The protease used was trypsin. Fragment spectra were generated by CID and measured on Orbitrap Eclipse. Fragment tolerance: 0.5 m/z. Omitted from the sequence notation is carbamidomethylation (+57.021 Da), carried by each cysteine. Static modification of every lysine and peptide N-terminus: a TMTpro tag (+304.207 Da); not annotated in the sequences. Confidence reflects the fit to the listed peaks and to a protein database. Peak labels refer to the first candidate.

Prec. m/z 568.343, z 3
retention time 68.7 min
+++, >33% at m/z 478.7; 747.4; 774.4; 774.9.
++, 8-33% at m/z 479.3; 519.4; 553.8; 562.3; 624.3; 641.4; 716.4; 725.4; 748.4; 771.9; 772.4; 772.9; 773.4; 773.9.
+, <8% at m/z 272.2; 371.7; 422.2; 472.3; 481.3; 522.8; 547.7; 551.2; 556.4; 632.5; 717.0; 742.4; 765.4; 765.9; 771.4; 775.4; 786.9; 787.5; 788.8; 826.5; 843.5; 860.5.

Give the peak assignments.
272.2 y2 +PR
641.4 y6
742.4 y7 +T
371.7 y7 2+
843.5 y8 +T
422.2 y8 2+
478.7 y9 2+ +I
519.4 b2 +TI
632.5 b3 +I
747.4 b4 +D
860.5 b5 +I
481.3 b6 2+ +T
716.4 b11 2+
624.3 y6-NH3
725.4 y7-NH3
826.5 y8-NH3
472.3 b6-H2O 2+
522.8 b7-H2O 2+
562.3 parent-H2O 3+
748.4 b4 13C

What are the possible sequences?
TIIDITTGGVRPR
Confidence in the match: 99%
Could also be: none

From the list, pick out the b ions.
b2, b3, b4, b5, b6 and b11.

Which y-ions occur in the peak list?
y2, y6, y7, y8 and y9.

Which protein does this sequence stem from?
Hydrolase, alpha/beta fold family (KY5_6285c, A0A291QIM4), residues 143 to 155.